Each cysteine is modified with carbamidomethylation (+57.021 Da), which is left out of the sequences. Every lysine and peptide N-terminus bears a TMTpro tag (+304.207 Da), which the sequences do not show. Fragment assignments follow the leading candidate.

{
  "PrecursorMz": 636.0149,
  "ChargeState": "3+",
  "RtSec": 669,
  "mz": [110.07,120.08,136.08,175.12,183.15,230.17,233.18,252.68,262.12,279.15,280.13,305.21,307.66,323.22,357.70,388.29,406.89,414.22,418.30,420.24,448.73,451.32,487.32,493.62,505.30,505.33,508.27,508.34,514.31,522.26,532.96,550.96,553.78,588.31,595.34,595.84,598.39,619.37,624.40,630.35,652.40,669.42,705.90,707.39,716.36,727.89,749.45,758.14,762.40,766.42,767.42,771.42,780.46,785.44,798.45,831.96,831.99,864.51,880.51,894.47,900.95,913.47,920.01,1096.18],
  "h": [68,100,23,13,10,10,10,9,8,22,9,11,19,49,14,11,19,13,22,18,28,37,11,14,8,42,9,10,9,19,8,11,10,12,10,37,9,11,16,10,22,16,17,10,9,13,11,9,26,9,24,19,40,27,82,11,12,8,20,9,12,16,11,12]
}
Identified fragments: y1 = 175.12, y5 = 588.31, y7 = 798.45, y8 = 913.47, b1 = 418.30, b2 = 505.33, b3 = 652.40, b4 = 780.46, y8-NH3^2 = 448.73, b2-H2O = 487.32, a3 = 624.40, parent-NH3^3 = 630.35, imm F = 120.08, intact tag = 305.21
Proposed sequence: LSFQNVDPLGENIR
Confidence: 99%
Elemental formula: C78[13C]7H137N21[15N]2O26
Calculated monoisotopic mass: 1905.0281 Da
Precursor error: -2.7 ppm
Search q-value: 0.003
From protein: Phosphatidylinositol 4-phosphate 3-kinase C2 domain-containing subunit beta (PIK3C2B, O00750)
Species: Homo sapiens
Order taken from the database: N5-V6, P8-L9, G10-I13

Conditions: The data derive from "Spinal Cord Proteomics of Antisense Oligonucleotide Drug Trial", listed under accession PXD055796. Derived from Homo sapiens. The sample: run type: fraction series; material: spinal cord tissue; extract: high-pH reversed-phase peptide fraction; fraction: 86. The proteins had been digested by trypsin. Spectra were recorded on Orbitrap Astral using HCD fragmentation.